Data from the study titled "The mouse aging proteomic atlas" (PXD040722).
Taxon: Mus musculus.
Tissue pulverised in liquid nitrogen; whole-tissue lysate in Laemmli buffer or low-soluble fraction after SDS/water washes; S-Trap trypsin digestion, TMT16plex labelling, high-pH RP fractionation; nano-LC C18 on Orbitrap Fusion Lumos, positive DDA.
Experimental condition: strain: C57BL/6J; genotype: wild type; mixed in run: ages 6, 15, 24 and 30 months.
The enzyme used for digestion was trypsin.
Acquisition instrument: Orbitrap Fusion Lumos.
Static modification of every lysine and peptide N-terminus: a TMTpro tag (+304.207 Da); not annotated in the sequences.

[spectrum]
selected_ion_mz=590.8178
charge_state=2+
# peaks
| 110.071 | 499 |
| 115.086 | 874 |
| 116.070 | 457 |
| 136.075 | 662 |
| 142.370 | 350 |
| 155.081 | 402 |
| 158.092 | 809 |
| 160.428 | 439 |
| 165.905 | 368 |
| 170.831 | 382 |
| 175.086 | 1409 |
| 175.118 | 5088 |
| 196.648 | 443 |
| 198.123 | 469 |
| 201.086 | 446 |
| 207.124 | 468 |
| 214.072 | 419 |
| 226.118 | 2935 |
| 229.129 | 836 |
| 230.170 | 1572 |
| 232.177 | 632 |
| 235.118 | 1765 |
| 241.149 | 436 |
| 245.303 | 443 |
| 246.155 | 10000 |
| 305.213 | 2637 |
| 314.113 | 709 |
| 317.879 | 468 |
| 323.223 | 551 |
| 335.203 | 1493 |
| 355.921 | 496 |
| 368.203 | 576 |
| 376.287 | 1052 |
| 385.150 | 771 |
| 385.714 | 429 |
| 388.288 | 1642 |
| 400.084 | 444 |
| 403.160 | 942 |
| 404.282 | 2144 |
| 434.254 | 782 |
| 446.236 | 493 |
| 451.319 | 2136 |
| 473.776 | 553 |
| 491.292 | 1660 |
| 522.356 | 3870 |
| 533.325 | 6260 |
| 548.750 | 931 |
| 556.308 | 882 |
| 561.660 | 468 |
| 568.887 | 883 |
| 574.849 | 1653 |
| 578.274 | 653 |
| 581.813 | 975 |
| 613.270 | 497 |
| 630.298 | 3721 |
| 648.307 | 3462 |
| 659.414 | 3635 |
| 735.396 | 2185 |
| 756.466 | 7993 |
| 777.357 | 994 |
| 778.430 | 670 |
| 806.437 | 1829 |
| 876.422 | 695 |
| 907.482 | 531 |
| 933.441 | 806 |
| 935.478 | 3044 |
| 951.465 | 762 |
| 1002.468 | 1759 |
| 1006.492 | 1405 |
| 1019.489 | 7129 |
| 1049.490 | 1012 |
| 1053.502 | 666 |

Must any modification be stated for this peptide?
Yes, it has oxidation on W3.

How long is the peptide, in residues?
7 residues long.

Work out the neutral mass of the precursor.
The neutral mass is 1179.621 Da, from (m/z − 1.00728) × 2.

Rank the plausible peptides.
#1 VEW[Oxidation]AEAR: fairly confident, 90%

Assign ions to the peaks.
158.09 is y1-NH3 | 175.12 is y1 | 229.13 is y2-NH3 | 246.16 is y2 | 305.21 is tag ion | 376.29 is a1 | 385.15 is int EW[Oxidation]A-H2O | 403.16 is int EW[Oxidation]A | 404.28 is b1 | 446.24 is y4 | 533.33 is b2 | 581.81 is precursor-H2O++ | 630.30 is y5-H2O | 648.31 is y5 | 735.40 is b3 | 777.36 is y6 | 806.44 is b4 | 907.48 is a5 | 935.48 is b5

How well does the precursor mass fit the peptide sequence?
Computed m/z 590.8177, giving +0.1 ppm error.

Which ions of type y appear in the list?
y1, y2, y4, y5 and y6.

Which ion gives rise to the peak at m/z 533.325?
The peak at m/z 533.325 is assigned to b2, which represents the first 2 residues (VE), charge 1+.

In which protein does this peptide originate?
Carnitine O-palmitoyltransferase 1, muscle isoform (Cpt1b, Q924X2), residues 390 to 396.